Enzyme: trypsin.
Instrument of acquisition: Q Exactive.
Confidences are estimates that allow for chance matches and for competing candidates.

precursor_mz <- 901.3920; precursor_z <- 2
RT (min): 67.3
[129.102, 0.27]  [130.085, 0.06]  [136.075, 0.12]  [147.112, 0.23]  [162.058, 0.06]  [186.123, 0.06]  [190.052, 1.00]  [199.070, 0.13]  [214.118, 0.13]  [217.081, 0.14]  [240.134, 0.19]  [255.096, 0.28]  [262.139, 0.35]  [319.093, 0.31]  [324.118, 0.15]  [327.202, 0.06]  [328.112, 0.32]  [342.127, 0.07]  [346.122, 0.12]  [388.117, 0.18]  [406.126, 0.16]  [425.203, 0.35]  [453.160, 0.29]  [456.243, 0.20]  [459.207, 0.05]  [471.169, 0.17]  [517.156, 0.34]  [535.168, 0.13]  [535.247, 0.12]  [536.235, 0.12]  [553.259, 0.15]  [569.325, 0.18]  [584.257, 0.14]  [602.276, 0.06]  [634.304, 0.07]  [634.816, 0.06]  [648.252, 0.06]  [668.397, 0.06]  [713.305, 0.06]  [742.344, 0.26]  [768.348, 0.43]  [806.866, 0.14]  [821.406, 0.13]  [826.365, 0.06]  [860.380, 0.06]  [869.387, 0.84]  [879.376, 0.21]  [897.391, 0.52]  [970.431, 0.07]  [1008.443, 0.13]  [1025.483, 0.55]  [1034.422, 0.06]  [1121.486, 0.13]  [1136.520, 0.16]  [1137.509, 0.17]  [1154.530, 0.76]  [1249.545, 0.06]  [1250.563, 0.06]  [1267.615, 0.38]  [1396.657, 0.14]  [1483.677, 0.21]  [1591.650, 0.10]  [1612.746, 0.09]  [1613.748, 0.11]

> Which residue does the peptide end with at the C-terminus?
K = lysine.

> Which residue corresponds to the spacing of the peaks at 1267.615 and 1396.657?
The two peaks differ by 129.042; this matches glutamate (E), residue mass 129.043.

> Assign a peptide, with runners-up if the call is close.
(+42.01)-M(+15.99)ESEIEKESQQYDK
Confidence: 99%

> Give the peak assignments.
- y(1)-H2O+, 129.10
- y(1)-NH3+, 130.09
- imm. Y, 136.08
- y(1)+, 147.11
- a(1)+, 162.06
- b(1)+, 190.05
- ES-H2O internal, 199.07
- ES internal, 217.08
- b(2)-CH4SO+, 255.10
- y(2)+, 262.14
- b(2)+, 319.09
- ESE-H2O internal, 328.11
- b(3)-CH4SO+, 342.13
- ESE internal, 346.12
- b(3)-H2O+, 388.12
- b(3)+, 406.13
- y(3)+, 425.20
- ESEI internal, 459.21
- b(4)-CH4SO+, 471.17
- b(4)-H2O+, 517.16
- b(4)+, 535.17
- y(4)-H2O+, 535.25
- y(4)-NH3+, 536.24
- y(4)+, 553.26
- b(5)-CH4SO+, 584.26
- y(10)++, 634.30
- b(5)+, 648.25
- y(12)++, 742.34
- y(6)+, 768.35
- y(13)++, 806.87
- parent-CH4SO++, 869.39
- y(7)-H2O+, 879.38
- y(7)+, 897.39
- b(8)-CH4SO+, 970.43
- y(8)-NH3+, 1008.44
- y(8)+, 1025.48
- b(8)+, 1034.42
- y(9)-H2O+, 1136.52
- y(9)-NH3+, 1137.51
- y(9)+, 1154.53
- y(10)+, 1267.62
- y(11)+, 1396.66
- y(12)+, 1483.68
- y(13)+, 1612.75
- y(13)+ isotope, 1613.75